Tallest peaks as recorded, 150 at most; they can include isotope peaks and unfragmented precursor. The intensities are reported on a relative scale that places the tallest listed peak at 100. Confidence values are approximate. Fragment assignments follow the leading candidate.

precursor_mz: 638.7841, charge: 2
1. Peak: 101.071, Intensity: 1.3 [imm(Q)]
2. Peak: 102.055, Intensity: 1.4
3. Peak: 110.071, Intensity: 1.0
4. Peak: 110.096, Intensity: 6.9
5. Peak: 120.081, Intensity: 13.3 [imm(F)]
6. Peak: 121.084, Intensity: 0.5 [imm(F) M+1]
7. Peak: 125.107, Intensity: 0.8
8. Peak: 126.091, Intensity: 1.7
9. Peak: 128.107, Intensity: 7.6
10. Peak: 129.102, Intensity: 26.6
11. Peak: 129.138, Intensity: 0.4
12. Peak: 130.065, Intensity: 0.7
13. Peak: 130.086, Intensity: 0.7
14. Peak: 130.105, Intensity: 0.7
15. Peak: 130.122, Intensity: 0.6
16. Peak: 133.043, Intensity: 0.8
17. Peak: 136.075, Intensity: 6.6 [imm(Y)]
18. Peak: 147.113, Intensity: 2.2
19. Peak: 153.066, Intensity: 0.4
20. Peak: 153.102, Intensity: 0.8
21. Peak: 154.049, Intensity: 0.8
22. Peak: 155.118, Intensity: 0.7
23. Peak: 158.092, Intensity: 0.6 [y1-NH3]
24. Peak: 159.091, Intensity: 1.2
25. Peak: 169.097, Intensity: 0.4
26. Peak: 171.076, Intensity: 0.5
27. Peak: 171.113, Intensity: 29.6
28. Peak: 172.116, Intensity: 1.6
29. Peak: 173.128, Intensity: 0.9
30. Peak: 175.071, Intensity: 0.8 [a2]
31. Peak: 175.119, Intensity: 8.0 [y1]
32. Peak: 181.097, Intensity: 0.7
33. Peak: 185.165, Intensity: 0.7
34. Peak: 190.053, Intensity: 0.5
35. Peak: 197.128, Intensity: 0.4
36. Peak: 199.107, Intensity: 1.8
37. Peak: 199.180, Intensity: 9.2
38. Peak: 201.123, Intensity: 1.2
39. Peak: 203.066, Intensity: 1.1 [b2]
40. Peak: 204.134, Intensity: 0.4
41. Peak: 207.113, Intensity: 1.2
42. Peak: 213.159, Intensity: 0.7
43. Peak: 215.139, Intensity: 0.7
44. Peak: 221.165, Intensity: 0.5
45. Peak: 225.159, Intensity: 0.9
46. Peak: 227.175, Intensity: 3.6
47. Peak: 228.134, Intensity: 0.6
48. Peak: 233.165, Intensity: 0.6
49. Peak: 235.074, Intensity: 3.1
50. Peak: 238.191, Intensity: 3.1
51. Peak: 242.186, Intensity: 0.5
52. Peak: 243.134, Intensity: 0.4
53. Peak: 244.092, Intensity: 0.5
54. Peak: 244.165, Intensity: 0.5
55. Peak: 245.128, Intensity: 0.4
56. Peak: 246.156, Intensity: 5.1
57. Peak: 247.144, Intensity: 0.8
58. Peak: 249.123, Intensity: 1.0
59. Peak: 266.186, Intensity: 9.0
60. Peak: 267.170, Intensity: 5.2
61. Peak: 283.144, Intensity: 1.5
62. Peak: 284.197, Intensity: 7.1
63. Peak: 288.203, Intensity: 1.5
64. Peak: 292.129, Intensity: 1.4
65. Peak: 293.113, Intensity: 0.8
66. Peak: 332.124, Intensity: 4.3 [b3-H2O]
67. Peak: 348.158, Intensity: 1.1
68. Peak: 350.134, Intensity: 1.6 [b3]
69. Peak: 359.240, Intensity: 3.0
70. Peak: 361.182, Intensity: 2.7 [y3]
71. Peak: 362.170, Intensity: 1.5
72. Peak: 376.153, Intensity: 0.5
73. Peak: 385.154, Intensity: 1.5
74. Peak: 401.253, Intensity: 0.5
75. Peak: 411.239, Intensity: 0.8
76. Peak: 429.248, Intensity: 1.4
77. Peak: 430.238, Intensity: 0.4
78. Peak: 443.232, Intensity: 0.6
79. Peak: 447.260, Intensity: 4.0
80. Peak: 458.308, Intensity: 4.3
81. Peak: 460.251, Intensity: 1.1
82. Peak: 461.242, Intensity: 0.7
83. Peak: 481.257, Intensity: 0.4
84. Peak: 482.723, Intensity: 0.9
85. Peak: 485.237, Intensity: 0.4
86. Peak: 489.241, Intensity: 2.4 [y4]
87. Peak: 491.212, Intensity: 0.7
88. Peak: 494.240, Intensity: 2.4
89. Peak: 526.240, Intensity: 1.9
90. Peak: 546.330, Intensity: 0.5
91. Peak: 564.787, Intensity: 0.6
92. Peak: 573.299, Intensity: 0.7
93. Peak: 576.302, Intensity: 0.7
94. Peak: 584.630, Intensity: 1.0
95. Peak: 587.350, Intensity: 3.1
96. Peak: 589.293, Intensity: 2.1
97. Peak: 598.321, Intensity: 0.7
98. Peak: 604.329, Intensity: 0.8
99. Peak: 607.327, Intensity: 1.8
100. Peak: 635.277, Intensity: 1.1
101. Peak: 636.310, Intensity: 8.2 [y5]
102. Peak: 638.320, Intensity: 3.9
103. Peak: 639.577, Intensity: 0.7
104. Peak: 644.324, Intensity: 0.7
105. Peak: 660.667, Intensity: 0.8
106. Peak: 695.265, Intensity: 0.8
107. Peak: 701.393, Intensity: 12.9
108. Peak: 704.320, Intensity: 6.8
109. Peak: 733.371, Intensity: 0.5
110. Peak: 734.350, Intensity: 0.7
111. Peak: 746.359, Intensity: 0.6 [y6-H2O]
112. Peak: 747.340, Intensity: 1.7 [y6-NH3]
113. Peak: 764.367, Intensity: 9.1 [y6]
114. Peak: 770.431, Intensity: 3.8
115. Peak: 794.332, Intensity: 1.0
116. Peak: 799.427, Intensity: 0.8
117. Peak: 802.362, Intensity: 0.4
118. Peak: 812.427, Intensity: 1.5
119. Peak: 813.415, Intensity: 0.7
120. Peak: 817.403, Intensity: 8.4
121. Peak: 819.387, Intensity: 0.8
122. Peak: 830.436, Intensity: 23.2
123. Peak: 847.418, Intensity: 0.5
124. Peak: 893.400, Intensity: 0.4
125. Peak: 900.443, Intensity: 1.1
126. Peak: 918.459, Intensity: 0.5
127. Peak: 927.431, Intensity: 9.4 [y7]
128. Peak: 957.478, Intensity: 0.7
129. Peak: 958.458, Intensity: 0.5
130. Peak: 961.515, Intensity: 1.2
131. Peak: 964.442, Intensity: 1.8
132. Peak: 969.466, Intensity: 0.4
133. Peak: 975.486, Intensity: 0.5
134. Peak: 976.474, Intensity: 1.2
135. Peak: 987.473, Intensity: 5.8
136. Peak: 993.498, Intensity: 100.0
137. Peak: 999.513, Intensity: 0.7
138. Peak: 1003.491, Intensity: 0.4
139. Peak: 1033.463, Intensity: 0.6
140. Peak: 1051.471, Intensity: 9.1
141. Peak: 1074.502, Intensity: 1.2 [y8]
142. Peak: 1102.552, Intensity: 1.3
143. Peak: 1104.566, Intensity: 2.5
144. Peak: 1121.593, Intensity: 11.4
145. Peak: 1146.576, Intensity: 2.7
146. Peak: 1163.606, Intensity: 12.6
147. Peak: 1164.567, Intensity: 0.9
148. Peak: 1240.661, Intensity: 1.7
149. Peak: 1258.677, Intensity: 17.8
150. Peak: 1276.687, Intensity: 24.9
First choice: DSFYQFQADR
Match confidence: 90%
Mods: none
Error: +1.3 ppm
Intensity explained: 14%
Backbone bonds with an ion: 7 of 9
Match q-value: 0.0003
Order taken from the database: D1-S2, A8-D9

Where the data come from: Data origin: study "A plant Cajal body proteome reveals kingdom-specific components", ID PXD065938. The sample material stems from Nicotiana benthamiana. Conditions of this sample: material: leaf nuclear fractions and isolated Cajal bodies; extract: fluorescence-activated sorted nuclei and particles, crosslink reversed; method: label-free, Orbitrap Exploris 480, top20 HCD; pooled peak list. The proteins had been digested by trypsin. Peaks come from MaxQuant's processed lists, in which most multiply charged fragments are given as 1+.